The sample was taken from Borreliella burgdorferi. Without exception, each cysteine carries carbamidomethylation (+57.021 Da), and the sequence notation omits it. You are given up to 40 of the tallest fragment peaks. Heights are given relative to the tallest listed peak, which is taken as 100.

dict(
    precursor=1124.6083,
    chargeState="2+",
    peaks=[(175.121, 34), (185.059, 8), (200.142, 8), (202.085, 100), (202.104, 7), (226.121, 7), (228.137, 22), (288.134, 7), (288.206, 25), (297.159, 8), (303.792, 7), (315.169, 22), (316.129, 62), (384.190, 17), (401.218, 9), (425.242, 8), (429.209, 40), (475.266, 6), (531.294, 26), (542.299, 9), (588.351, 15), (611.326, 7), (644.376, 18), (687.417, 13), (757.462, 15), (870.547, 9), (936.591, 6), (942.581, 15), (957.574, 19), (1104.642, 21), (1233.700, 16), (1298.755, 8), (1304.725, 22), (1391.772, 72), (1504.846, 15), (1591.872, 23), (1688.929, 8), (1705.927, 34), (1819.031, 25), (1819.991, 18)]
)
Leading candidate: NSNILNSISAEFSLLINELR via the M+1 peak
Confidence in the match: probable, 85%
PTMs: none
Elemental formula: C98H163N27O33
Share of listed intensity explained: 83%
Fragment matches:
175.121 y1
185.059 b2-NH3
200.142 internal NI-CO
202.085 b2
228.137 internal NI
288.134 a3
288.206 y2
297.159 internal SNI-H2O
315.169 internal SNI
316.129 b3
401.218 a4
429.209 b4
531.294 y4
542.299 b5
644.376 y5
757.462 y6
870.547 y7
957.574 y8
1104.642 y9
1233.700 y10
1304.725 y11
1391.772 y12
1504.846 y13
1591.872 y14
1688.929 y15-NH3
1705.927 y15
1819.031 y16